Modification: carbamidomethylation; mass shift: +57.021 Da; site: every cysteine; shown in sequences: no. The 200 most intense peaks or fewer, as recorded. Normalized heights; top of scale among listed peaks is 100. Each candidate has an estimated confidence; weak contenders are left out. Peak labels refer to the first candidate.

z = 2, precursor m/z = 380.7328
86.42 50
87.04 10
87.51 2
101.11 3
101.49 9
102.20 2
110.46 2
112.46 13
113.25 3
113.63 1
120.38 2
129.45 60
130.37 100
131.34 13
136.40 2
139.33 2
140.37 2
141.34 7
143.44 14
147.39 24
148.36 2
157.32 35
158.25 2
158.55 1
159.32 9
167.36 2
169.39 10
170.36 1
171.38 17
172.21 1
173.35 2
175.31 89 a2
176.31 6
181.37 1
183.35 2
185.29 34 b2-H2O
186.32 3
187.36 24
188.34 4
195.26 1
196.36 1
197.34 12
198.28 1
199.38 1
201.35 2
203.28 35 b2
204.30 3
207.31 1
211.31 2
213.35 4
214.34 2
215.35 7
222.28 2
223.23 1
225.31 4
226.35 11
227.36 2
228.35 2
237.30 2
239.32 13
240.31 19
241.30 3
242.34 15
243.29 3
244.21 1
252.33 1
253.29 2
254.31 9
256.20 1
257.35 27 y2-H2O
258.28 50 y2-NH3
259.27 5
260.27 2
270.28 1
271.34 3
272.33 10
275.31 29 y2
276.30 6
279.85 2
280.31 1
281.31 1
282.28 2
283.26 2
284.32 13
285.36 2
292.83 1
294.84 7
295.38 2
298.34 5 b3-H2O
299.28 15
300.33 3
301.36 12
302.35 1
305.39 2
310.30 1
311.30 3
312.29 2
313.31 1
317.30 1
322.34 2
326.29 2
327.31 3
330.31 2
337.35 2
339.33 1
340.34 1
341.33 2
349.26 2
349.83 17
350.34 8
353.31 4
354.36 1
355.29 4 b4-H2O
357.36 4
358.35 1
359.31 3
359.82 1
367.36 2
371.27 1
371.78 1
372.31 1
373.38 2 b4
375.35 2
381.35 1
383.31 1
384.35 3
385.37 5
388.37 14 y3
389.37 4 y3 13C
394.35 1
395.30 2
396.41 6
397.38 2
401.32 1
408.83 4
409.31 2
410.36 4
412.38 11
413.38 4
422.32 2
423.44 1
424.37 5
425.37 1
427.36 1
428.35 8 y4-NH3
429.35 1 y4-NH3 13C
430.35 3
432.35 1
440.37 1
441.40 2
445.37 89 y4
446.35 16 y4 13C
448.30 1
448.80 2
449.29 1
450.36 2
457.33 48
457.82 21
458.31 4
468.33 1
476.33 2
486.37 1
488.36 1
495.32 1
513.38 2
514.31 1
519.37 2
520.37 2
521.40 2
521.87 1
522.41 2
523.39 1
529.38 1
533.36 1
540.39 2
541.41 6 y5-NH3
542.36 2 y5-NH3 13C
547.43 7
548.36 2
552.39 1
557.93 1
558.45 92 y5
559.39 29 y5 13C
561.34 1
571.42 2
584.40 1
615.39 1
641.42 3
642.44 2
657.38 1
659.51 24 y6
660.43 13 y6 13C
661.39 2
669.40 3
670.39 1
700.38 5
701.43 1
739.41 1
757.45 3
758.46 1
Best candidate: TTLGLQK
Reliability: 99%
Not ruled out: none
Modified residues: none; Chemical formula: C33H61N9O11; Theoretical neutral mass: 759.4491 Da; Explained intensity: 38%; Cleavages seen: 5 of 6; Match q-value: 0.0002; Protein match: LTD domain-containing protein (Nmar_0616, A9A383); Position in protein: 235-241; Observed mass: 759.451 Da; Stretches of unproven order: Q6-K7

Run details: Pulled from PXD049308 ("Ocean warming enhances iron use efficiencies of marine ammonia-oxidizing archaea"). The sample was prepared from Nitrosopumilus maritimus SCM1. Experimental condition: strain: SCM1; material: whole cells; medium: trace metal clean medium with 1 mM ammonia. Protease for the digest: trypsin. Data acquired on Orbitrap Fusion. MS2 resolution: low (0.5 m/z tolerance).